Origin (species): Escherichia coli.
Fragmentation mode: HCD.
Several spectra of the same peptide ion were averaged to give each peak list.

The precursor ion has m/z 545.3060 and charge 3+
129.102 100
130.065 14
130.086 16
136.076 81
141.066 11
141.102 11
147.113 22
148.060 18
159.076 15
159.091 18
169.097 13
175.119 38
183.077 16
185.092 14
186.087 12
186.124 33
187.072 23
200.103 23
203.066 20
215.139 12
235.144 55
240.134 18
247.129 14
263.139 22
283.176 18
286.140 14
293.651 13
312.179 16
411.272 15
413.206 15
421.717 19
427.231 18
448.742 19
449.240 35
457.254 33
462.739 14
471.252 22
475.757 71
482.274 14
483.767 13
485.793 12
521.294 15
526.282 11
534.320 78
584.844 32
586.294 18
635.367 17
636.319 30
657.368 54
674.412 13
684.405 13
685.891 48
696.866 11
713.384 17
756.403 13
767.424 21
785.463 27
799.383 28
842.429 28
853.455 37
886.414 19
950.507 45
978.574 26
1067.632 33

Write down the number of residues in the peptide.
Number of residues: 14.

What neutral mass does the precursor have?
Taking the proton mass 1.00728 off the m/z and then multiplying by 3 gives 1632.896 Da.

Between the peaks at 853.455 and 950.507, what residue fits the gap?
The spacing comes out at 97.052. That corresponds to proline (P), residue mass 97.053.

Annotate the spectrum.
y1+ (175.119) | y2+ (312.179) | y3+ (449.240) | y4+ (586.294) | y4++ (293.651) | y6+ (756.403) | y7+ (853.455) | y7++ (427.231) | y8+ (950.507) | y8++ (475.757) | y9++ (526.282) | y12++ (696.866) | b6+ (684.405) | b5-H2O++ (283.176)

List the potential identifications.
KLNVQTPPGLHHHR
Estimated confidence: very high, 99%
Alternative assignments: none in contention

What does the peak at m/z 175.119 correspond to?
That peak, m/z 175.119, is y1+: the last residue (R), charge 1+.